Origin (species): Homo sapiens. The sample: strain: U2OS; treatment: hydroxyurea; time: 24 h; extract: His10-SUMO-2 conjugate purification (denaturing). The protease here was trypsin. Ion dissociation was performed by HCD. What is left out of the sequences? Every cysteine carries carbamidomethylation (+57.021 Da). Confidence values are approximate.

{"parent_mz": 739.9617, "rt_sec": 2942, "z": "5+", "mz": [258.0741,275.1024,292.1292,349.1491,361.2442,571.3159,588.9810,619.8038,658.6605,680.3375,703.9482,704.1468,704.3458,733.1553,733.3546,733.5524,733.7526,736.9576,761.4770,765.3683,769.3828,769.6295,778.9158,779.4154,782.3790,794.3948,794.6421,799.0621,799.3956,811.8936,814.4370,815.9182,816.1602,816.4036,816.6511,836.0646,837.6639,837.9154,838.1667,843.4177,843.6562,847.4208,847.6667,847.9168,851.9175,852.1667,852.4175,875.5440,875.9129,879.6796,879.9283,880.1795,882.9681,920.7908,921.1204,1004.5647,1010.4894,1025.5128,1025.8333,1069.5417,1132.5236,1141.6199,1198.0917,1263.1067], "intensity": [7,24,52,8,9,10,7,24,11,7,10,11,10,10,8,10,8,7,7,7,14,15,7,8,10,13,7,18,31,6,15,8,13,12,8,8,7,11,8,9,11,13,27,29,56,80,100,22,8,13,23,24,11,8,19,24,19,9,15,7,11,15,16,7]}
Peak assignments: b2-NH3+ = 275.1024, b2+ = 292.1292, b3+ = 349.1491, y3+ = 361.2442, y10++ = 571.3159, y16+++ = 588.9810, y7+ = 761.4770, y14++ = 778.9158, y14++ 13C = 779.4154, y22+++ = 799.0621, y22+++ 13C = 799.3956, y15++ = 814.4370, y16++ = 882.9681, y25+++ = 920.7908, y25+++ 13C = 921.1204, y9+ = 1004.5647, y28+++ = 1025.5128, y20++ = 1069.5417, y10+ = 1141.6199, y22++ = 1198.0917
Call: YQGSSVSNLHVEPCGTNTHASSLQHENSSLLLTK, probability 0.90
Modifications: only the fixed ones
Monoisotopic mass: 3694.7646 Da
Error: +2.0 ppm
Matched intensity: 29%
Backbone bonds with an ion: 13 of 33
Observed mass: 3694.772 Da
Order taken from the database: Y1-Q2, S4-V6, S7-L9, H10-E12, P13-C14, G15-T18, S21-Q24, E26-N27, S28-L31, L32-K34